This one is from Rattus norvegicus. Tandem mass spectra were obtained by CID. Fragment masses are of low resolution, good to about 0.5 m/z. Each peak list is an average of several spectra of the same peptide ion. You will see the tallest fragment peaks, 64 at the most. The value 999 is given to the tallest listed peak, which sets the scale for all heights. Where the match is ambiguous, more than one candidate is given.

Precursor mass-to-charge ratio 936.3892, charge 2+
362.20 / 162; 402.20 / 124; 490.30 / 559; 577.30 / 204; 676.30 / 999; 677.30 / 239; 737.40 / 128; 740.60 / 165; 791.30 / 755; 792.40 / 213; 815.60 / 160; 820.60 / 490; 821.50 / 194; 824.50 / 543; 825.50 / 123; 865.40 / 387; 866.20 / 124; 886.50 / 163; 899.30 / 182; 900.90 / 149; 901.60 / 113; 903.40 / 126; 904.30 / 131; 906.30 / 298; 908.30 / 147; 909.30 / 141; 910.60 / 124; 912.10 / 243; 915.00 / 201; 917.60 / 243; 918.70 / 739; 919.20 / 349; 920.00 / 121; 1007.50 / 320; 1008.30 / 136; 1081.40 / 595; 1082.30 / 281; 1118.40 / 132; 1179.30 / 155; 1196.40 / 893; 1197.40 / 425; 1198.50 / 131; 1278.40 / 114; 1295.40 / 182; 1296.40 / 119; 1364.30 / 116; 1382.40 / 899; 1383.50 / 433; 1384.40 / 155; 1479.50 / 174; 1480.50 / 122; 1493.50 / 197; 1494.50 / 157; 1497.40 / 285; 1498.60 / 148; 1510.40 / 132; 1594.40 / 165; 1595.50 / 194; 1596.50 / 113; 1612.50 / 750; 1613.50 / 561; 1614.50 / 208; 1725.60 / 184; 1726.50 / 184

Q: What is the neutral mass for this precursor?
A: Mass (neutral) 1870.764 Da, computed as (m/z − 1.00728) × 2.

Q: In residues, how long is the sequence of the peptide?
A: 16 residues in total.

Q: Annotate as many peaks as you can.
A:
- 676.30: y_6
- 791.30: y_7
- 906.30: y_8
- 1007.50: y_9
- 1295.40: y_11
- 1510.40: y_13
- 824.50: y_14++
- 362.20: b_3
- 577.30: b_5
- 737.40: b_6
- 865.40: b_7
- 1081.40: b_9
- 1196.40: b_10
- 1497.40: b_13
- 1612.50: b_14
- 1725.60: b_15
- 1118.40: y_10-NH3
- 1278.40: y_11-NH3
- 1493.50: y_13-NH3
- 1179.30: b_10-NH3
- 1479.50: b_13-H2O
- 1594.40: b_14-H2O
- 1595.50: b_14-NH3
- 490.30: y_4 or b_4
- 1382.40: y_12 or b_12
- 677.30: y_6 M+1
- 792.40: y_7 M+1
- 1082.30: b_9 M+1
- 1197.40: b_10 M+1
- 1296.40: y_11 M+1
- 1494.50: y_13-NH3 M+1
- 1498.60: b_13 M+1
- 1596.50: b_14-NH3 M+1
- 1613.50: b_14 M+1
- 1726.50: b_15 M+1

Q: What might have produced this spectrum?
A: Q(-17.03)LHQSC(+57.02)QTDDGEDDLK - 99%

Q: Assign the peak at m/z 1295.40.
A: At m/z 1295.40: y_11, corresponding to the last 11 residues (CQTDDGEDDLK), charge 1+.